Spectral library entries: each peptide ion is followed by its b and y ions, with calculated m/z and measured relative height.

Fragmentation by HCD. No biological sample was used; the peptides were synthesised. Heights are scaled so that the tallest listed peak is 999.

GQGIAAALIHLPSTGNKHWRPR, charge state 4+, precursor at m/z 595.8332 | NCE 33
175.119 96 y1
186.087 264 b2
243.109 107 b3
272.172 38 y2
529.287 142 y13(3+)
566.982 43 y14(3+)
576.313 44 y9(2+)
619.829 31 y10(2+)
628.355 85 y16(3+)
652.034 146 y17(3+)
668.355 999 y11(2+)
675.713 353 y18(3+)
713.408 94 y19(3+)
724.897 293 y12(2+)
732.415 257 y20(3+)
751.410 117 y5
793.427 699 y13(2+)
849.969 311 y14(2+)
906.511 146 y15(2+)
942.029 130 y16(2+)
977.548 80 y17(2+)
1013.066 52 y18(2+)

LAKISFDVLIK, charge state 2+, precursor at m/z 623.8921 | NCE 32
147.113 264 y1
185.128 124 b2
260.197 189 y2
313.223 189 b3
373.281 156 y3
426.307 404 b4
437.755 18 b8(2+)
472.349 165 y4
513.340 20 b5
531.832 447 y9(2+)
567.350 218 y10(2+)
587.376 21 y5
660.408 17 b6
734.445 126 y6
775.435 75 b7
821.477 999 y7
874.503 170 b8
934.561 753 y8
987.587 122 b9
1062.656 137 y9
1100.671 21 b10
1133.693 43 y10

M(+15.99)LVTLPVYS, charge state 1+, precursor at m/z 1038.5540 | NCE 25
261.127 175 b2
269.113 81 y2
360.195 360 b3
368.182 8 y3
461.243 303 b4
465.234 999 y4
574.327 479 b5
578.318 162 y5
671.380 32 b6
679.366 51 y6
770.448 58 b7
778.435 14 y7
933.511 48 b8

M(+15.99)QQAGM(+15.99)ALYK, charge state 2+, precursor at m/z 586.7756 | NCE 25
147.113 186 y1
276.101 731 b2
310.176 381 y2
404.160 386 b3
423.260 77 y3
449.229 35 y8(2+)
475.197 230 b4
494.297 108 y4
513.258 46 y9(2+)
641.333 52 y5
679.254 19 b6
698.354 565 y6
750.291 83 b7
769.391 999 y7
863.375 122 b8
897.450 894 y8
1025.508 80 y9
1026.438 99 b9

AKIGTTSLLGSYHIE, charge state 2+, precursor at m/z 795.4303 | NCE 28
148.060 50 y1
200.139 623 b2
261.145 103 y2
313.223 324 b3
370.245 63 b4
398.203 329 y3
471.293 72 b5
561.267 84 y4
572.340 59 b6
648.299 69 y5
659.372 57 b7
665.362 999 b13(2+)
695.864 63 y13(2+)
705.320 362 y6
721.904 439 b14(2+)
759.912 142 y14(2+)
772.456 94 b8
818.404 248 y7
885.540 145 b9
931.488 132 y8
942.562 33 b10
1018.520 198 y9
1029.594 55 b11
1119.568 213 y10
1192.657 159 b12
1220.616 115 y11
1277.637 571 y12
1329.716 76 b13
1390.721 413 y13

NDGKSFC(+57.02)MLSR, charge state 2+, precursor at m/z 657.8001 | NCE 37
175.119 134 y1
230.077 178 b2
262.151 91 y2
287.099 54 b3
333.657 8 y5(2+)
375.235 64 y3
405.166 24 b7(2+)
415.194 10 b4
502.226 31 b5
506.276 102 y4
514.754 48 y8(2+)
543.265 58 y9(2+)
600.779 25 y10(2+)
649.294 51 b6
666.306 248 y5
813.375 334 y6
900.407 999 y7
940.365 5 b8
1028.502 69 y8
1085.523 124 y9
1200.550 13 y10

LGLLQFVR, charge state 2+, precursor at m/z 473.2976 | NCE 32
171.113 228 b2
175.119 416 y1
284.197 477 b3
421.256 305 y3
549.314 999 y4
662.398 956 y5
775.482 272 y6
832.504 934 y7

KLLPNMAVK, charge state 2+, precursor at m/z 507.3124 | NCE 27
147.113 350 y1
242.186 100 b2
246.181 79 y2
317.218 43 y3
355.270 220 b3
386.723 81 y7(2+)
448.259 58 y4
659.354 999 y6
768.444 162 b7
772.439 786 y7
867.512 181 b8
885.523 657 y8